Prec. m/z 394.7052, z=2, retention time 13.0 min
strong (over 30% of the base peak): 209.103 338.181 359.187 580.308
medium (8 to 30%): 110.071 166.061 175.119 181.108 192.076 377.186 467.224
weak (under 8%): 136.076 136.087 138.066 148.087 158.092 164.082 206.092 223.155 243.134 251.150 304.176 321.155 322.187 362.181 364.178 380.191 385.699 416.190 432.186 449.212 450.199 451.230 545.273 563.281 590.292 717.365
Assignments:
ion	m/z
y1 +R	175.119
y2 +Y	338.181
y3 +E	467.224
y4 +L	580.308
y5 +H	717.365
y5^2	359.187
b2 +AH	209.103
b3 +L	322.187
b4 +E	451.230
y1-17	158.092
y2-17	321.155
y3-18	449.212
y3-17	450.199
y4-17	563.281
b3-18	304.176
a2	181.108
prec-18^2	385.699
internal HL-28	223.155
internal LE	243.134
internal HL	251.150
internal HLE-18	362.181
internal HLE	380.191
imm. H	110.071
imm. Y	136.076
Peptide call: AHLEYR (99%)
PTMs: none | Molecular formula: C35H53N11O10 | Monoisotopic mass: 787.3977 Da | Intensity explained: 85%

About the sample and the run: The biological source of the sample is Homo sapiens. The digesting enzyme was trypsin. The fragmentation method was HCD.